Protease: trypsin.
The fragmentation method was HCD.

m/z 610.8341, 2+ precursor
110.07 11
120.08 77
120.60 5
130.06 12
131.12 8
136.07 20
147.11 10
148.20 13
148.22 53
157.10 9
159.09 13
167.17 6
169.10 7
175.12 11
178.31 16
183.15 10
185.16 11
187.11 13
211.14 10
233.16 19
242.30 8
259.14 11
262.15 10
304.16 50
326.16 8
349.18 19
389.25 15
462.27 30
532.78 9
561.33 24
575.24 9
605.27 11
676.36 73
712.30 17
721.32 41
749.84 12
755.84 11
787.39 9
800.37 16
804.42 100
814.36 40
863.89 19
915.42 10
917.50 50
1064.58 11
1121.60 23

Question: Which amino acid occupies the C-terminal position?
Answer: Arginine, symbol R.

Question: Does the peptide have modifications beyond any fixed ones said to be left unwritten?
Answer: No.

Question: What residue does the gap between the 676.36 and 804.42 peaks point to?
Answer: The spacing comes out at 128.06. That corresponds to glutamine (Q), residue mass 128.06.

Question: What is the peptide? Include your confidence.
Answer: VGFLQDVLSSR
Reliability: very high
Could also be: -

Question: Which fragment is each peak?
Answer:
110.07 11 ?
120.08 77 imm(F)
120.60 5 ?
130.06 12 ?
131.12 8 ?
136.07 20 ?
147.11 10 ?
148.20 13 ?
148.22 53 ?
157.10 9 b2+
159.09 13 ?
167.17 6 ?
169.10 7 ?
175.12 11 y1+
178.31 16 ?
183.15 10 ?
185.16 11 ?
187.11 13 ?
211.14 10 ?
233.16 19 ?
242.30 8 ?
259.14 11 ?
262.15 10 y2+
304.16 50 b3+
326.16 8 ?
349.18 19 y3+
389.25 15 ?
462.27 30 y4+
532.78 9 y9++
561.33 24 y5+
575.24 9 ?
605.27 11 ?
676.36 73 y6+
712.30 17 ?
721.32 41 ?
749.84 12 ?
755.84 11 ?
787.39 9 y7-NH3+
800.37 16 ?
804.42 100 y7+
814.36 40 ?
863.89 19 ?
915.42 10 ?
917.50 50 y8+
1064.58 11 y9+
1121.60 23 y10+

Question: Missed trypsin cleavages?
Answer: Count: 0.

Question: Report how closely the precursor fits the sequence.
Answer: Calc. m/z 610.8353, error -2.0 ppm.